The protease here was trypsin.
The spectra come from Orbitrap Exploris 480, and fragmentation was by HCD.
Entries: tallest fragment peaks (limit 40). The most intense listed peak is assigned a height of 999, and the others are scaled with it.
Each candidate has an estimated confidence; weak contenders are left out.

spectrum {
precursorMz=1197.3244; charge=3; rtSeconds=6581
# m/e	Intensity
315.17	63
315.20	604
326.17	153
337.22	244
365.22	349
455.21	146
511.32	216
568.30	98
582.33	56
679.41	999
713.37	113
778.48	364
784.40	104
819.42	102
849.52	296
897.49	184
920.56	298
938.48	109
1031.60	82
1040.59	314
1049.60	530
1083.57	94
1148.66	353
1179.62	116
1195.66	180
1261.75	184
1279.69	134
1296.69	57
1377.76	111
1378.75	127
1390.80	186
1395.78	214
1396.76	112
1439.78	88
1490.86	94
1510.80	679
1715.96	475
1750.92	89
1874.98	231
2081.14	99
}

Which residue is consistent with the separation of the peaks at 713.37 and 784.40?
The interval measures 71.03 and matches alanine (A), residue mass 71.04.

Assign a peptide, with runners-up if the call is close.
DKAPAVMALGGALTVDPGPLPEVELVEAAVPAPVPAK
How sure: 99%

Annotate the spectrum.
b3 = 315.17, y3 = 315.20, internal-PEV = 326.17, internal-PGPL = 365.22, internal-PEVE = 455.21, y5 = 511.32, internal-PEVEL = 568.30, b6 = 582.33, y7 = 679.41, b7 = 713.37, y8 = 778.48, b8 = 784.40, y9 = 849.52, b9 = 897.49, y10 = 920.56, y11-H2O = 1031.60, y21 2+ = 1040.59, y11 = 1049.60, y12 = 1148.66, b13 = 1195.66, y13 = 1261.75, b14-NH3 = 1279.69, b14 = 1296.69, b15-H2O = 1377.76, b15-NH3 = 1378.75, y14 = 1390.80, b15 = 1395.78, b16 = 1510.80, y17 = 1715.96, b20 = 1874.98

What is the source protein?
Holliday junction branch migration complex subunit RuvA (ruvA, A1AZW3), residues 130 to 166.

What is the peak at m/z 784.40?
Peak at m/z 784.40, assigned b8: the first 8 residues (DKAPAVMA), charge 1+.